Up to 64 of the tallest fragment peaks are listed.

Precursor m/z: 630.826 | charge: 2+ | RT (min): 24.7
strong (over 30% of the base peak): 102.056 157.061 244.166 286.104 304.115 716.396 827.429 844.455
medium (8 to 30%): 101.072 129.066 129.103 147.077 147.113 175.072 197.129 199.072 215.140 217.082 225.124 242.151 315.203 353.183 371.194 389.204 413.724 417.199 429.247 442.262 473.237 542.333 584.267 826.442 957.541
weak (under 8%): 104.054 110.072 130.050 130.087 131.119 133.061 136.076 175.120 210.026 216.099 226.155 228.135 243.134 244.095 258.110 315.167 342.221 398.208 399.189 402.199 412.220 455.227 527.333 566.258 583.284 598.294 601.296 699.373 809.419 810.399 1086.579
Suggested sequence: SSEIQSSINAPK (confidence 0.99)
Modifications: none | Elemental formula: C52H89N15O21 | Theoretical neutral mass: 1259.6357 Da | Intensity explained: 84% | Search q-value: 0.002 | Specificity: one end was not made by the enzyme
Matched peaks:
147.11,y1
244.17,y2
315.20,y3
429.25,y4
542.33,y5
716.40,y7
844.46,y8
957.54,y9
1086.58,y10
175.07,b2
304.12,b3
417.20,b4
129.10,y1-18
130.09,y1-17
226.16,y2-18
412.22,y4-17
699.37,y7-17
826.44,y8-18
827.43,y8-17
413.72,y8-18(2+)
157.06,b2-18
286.10,b3-18
399.19,b4-18
147.08,a2
389.20,a4
199.07,int(SE-18)
215.14,int(EI-28)
216.10,int(QS)
217.08,int(SE)
225.12,int(EI-18)
228.14,int(IN)
242.15,int(IQ)
243.13,int(EI)
315.17,int(SIN)
353.18,int(EIQ-18)
371.19,int(EIQ)
402.20,int(SSIN)
101.07,imm(Q)
102.06,imm(E)

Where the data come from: Sample from Fusarium graminearum. Experimental condition: extract: stress granule-enriched fraction. Proteins were subjected to digestion with trypsin. Analysis was carried out on Q Exactive.